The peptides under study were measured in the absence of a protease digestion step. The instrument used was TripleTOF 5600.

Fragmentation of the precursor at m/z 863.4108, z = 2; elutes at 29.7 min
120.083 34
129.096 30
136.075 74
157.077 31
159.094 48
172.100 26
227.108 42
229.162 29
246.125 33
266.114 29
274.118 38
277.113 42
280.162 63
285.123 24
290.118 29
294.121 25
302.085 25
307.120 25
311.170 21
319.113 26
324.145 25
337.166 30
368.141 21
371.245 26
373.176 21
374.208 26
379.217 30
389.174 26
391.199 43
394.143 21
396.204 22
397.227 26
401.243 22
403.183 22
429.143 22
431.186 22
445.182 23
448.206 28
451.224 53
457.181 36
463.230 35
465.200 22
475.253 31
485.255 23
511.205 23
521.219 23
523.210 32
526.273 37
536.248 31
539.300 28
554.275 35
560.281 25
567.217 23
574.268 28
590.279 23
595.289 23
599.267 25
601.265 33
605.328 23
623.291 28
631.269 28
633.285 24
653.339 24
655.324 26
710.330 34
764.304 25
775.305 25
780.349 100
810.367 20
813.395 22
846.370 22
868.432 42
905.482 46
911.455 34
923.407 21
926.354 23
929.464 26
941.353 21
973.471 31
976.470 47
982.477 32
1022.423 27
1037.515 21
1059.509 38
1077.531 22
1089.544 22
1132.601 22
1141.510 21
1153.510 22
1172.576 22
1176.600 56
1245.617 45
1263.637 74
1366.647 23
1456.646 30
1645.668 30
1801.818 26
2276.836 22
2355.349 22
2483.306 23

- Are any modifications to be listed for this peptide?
  Negative.

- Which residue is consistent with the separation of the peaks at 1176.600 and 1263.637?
  The gap is 87.037, which matches serine (S), residue mass 87.032.

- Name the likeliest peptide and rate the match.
  KDYFPEPVTVSWNSG, probability 99%

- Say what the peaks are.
  - y3, 277.113
- y11, 1172.576
- b4, 554.275
- b6, 780.349
- b8, 976.470
- b9, 1077.531
- b10, 1176.600
- b11, 1263.637
- y4-H2O, 445.182
- b2-NH3, 227.108
- b4-H2O, 536.248
- b9-H2O, 1059.509
- b11-H2O, 1245.617
- a4, 526.273
- imm. F, 120.083
- imm. Y, 136.075
- imm. W, 159.094

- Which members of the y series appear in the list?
  y3 and y11.

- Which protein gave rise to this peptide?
  Immunoglobulin gamma-1 heavy chain (P0DOX5), residues 149 to 163; it is shared, with other genes numbering 4.

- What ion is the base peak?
  The peak at m/z 780.349 is the ion b6, which here means the first 6 residues (KDYFPE), charge 1+.